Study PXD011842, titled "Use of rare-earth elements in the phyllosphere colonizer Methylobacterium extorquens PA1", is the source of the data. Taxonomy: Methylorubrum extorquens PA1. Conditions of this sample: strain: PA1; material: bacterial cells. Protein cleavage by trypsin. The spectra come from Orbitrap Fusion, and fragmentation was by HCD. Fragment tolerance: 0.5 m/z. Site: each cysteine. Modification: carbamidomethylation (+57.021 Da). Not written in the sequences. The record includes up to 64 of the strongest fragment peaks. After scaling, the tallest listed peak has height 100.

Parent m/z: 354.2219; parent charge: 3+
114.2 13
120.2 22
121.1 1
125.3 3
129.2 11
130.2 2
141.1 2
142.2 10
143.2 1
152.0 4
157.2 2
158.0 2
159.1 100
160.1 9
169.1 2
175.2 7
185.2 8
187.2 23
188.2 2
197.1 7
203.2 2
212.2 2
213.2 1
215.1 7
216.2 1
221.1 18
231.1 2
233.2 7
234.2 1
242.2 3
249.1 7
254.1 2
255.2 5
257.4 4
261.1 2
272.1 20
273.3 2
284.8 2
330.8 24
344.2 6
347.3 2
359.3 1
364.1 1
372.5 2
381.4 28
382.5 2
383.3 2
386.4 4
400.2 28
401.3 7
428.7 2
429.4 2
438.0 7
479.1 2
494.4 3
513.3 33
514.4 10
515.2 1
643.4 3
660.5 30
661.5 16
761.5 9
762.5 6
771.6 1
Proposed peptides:
1) SVLTFLKPR (confidence 99%)
PTMs: none
Elemental formula: C50H85N13O12
Theoretical neutral mass: 1059.6441 Da
Explained intensity: 69%
From protein: Cell division topological specificity factor (minE, A9W265)
Protein's organism: Methylorubrum extorquens
Order taken from the database: S1-V2
Fragment ions:
114.2 13 none
120.2 22 imm. F
121.1 1 none
125.3 3 none
129.2 11 none
130.2 2 none
141.1 2 none
142.2 10 none
143.2 1 none
152.0 4 none
157.2 2 none
158.0 2 none
159.1 100 a2
160.1 9 none
169.1 2 none
175.2 7 y1
185.2 8 none
187.2 23 b2
188.2 2 none
197.1 7 none
203.2 2 none
212.2 2 none
213.2 1 none
215.1 7 none
216.2 1 none
221.1 18 y5^3
231.1 2 none
233.2 7 none
234.2 1 none
242.2 3 none
249.1 7 none
254.1 2 none
255.2 5 y2-NH3
257.4 4 y4^2
261.1 2 none
272.1 20 y2
273.3 2 none
284.8 2 none
330.8 24 y5^2
344.2 6 none
347.3 2 none
359.3 1 none
364.1 1 none
372.5 2 none
381.4 28 y6^2
382.5 2 none
383.3 2 none
386.4 4 none
400.2 28 y3
401.3 7 b4
428.7 2 none
429.4 2 none
438.0 7 y7^2
479.1 2 none
494.4 3 none
513.3 33 y4
514.4 10 y4 isotope
515.2 1 none
643.4 3 none
660.5 30 y5
661.5 16 none
761.5 9 y6
762.5 6 y6 isotope
771.6 1 none